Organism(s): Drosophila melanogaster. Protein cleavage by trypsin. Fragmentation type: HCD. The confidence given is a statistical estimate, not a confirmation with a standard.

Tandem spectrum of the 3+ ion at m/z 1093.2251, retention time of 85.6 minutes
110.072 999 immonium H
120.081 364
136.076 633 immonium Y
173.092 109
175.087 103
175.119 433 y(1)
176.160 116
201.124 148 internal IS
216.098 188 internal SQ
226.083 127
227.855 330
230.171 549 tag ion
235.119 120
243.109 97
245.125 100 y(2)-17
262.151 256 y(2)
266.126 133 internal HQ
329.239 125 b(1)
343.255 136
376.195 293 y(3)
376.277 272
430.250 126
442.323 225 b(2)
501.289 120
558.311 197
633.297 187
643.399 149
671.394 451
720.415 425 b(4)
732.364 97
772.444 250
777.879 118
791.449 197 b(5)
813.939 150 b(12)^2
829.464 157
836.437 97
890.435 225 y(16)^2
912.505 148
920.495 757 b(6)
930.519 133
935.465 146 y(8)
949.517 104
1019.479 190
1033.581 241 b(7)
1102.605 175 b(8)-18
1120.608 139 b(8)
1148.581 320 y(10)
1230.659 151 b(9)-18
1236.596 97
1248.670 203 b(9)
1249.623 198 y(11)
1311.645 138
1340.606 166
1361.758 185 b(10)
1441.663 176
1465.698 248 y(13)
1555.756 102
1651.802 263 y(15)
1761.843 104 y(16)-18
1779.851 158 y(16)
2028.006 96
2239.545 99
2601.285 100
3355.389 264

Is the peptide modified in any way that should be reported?
Modified: yes (a TMT 6/10/11-plex tag on the N-terminus).

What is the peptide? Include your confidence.
(tmt)-VLYDAEISQIHQSVTDTNVILSMDNSR
Estimated probability: 99%

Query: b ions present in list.
b1, b2, b4, b5, b6, b7, b8, b9, b10 and b12.

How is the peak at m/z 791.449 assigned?
m/z 791.449 is due to b(5), that is, the first 5 residues (VLYDA), charge 1+.